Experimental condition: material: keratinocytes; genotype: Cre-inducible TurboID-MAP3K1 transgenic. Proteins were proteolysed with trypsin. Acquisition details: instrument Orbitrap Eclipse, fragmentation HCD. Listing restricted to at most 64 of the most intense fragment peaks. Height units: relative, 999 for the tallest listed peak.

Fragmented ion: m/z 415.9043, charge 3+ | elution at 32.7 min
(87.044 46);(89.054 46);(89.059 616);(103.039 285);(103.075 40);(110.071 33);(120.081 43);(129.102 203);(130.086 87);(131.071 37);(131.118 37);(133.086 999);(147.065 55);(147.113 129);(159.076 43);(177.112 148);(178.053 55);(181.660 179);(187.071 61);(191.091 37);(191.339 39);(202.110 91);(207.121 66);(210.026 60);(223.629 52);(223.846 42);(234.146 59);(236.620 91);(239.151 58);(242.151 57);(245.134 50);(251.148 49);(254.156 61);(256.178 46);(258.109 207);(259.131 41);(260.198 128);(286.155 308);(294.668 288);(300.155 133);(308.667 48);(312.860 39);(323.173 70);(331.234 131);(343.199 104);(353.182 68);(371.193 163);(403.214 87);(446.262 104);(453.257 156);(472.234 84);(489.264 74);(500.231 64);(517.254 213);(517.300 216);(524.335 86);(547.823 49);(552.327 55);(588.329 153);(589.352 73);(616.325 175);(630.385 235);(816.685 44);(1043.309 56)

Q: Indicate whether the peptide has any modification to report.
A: Yes. Modification entry: oxidation on M3.

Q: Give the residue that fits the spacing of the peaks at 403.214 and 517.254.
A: For a gap of 114.040, the match is asparagine (N), with residue mass 114.043.

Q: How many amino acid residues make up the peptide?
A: It contains 11 residues.

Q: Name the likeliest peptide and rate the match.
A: VRM[Oxidation]NVLADALK
Certainty: confident
Not ruled out: none

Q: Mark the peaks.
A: y6 630.385, y5 517.300, b4 517.254, ADA internal 258.109, y1-H2O 129.102, b5 616.325, LADA internal 371.193, b4-CH4SO 453.257, a5 588.329, b5-NH3(2+) 300.155, y3 331.234, y1 147.113, y2 260.198, y4 446.262, b3(2+) 202.110, y1-NH3 130.086, b3 403.214, a4 489.264, b4-NH3 500.231, b2-NH3 239.151, b5-CH4SO 552.327, b5(2+) 308.667, b2 256.178, b2-NH3(2+) 120.081, b4(2+) 259.131